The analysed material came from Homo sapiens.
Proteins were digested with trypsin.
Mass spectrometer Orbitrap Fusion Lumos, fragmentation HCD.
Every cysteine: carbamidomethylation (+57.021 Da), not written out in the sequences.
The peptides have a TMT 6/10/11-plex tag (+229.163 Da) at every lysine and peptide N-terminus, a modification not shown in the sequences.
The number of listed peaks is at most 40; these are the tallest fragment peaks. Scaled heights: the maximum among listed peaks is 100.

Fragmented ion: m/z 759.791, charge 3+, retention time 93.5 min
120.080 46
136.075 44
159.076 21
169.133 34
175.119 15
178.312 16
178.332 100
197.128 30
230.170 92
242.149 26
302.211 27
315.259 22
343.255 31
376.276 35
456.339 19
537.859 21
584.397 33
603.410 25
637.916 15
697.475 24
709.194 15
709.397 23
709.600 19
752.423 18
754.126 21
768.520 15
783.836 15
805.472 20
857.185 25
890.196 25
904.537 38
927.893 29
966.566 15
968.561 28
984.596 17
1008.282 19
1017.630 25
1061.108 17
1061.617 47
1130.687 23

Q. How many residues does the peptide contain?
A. Peptide length = 16 residues.

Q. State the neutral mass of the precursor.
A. That works out to 2276.351 Da: (m/z − 1.00728) × 3.

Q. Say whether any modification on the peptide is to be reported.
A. No, none to report.

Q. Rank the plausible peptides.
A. ILQIAESYLIVSDKAR
Estimated confidence: high
Other possibilities: nothing close

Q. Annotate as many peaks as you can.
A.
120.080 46 ?
136.075 44 imm Y
159.076 21 ?
169.133 34 ?
175.119 15 y1
178.312 16 ?
178.332 100 ?
197.128 30 ?
230.170 92 intact tag
242.149 26 ?
302.211 27 y3^2
315.259 22 a1
343.255 31 b1
376.276 35 ?
456.339 19 b2
537.859 21 ?
584.397 33 b3
603.410 25 y3
637.916 15 ?
697.475 24 b4
709.194 15 ?
709.397 23 ?
709.600 19 ?
752.423 18 ?
754.126 21 ?
768.520 15 b5
783.836 15 ?
805.472 20 y5
857.185 25 ?
890.196 25 ?
904.537 38 y6
927.893 29 ?
966.566 15 ?
968.561 28 ?
984.596 17 b7
1008.282 19 ?
1017.630 25 y7
1061.108 17 ?
1061.617 47 ?
1130.687 23 ?

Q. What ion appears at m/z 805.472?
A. It is y5 at m/z 805.472: the last 5 residues (SDKAR), charge 1+.

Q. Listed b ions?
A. b1, b2, b3, b4, b5 and b7.

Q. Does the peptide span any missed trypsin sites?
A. 1; cleavage was missed after K14.